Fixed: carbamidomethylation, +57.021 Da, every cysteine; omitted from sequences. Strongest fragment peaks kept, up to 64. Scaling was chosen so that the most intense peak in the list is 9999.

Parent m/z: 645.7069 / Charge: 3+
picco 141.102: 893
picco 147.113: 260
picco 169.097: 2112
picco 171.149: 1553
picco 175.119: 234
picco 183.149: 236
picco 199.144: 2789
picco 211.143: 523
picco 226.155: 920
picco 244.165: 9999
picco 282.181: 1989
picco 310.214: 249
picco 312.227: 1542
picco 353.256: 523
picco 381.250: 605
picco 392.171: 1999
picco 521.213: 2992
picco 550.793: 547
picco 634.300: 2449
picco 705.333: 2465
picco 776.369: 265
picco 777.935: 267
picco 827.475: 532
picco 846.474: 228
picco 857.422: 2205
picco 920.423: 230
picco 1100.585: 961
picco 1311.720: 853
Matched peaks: 147.11 y1 +K | 244.17 y2 +P | 1100.59 y9 | 550.79 y9 2+ | 777.94 y13 2+ | 827.48 y14 2+ +V | 169.10 b2 +AP | 282.18 b3 +L | 381.25 b4 +V | 846.47 b15 2+ | 226.16 y2-H2O | 141.10 a2 | 353.26 a4 | 183.15 int(PL-CO) | 211.14 int(PL) | 310.21 int(PLV)
Rank 1: APLVLEIVPHKHEIDPK
Reliability: very likely
Molecular formula: C90H147N23O24
Calculated mass: 1934.0989 Da
Precursor mass error: -0.0 ppm
Share of listed intensity explained: 52%
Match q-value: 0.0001
Protein: DNA topoisomerase 1 (topA, Q88KZ9)
Residues: 797-813
Protein's organism: Pseudomonas putida
Stretches of unproven order: A1-P2, L5-V8, P9-D15

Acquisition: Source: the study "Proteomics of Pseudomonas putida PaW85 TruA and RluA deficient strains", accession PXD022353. Species of origin: Pseudomonas putida KT2440. Proteins were subjected to digestion with trypsin. MS/MS acquired on LTQ Orbitrap XL.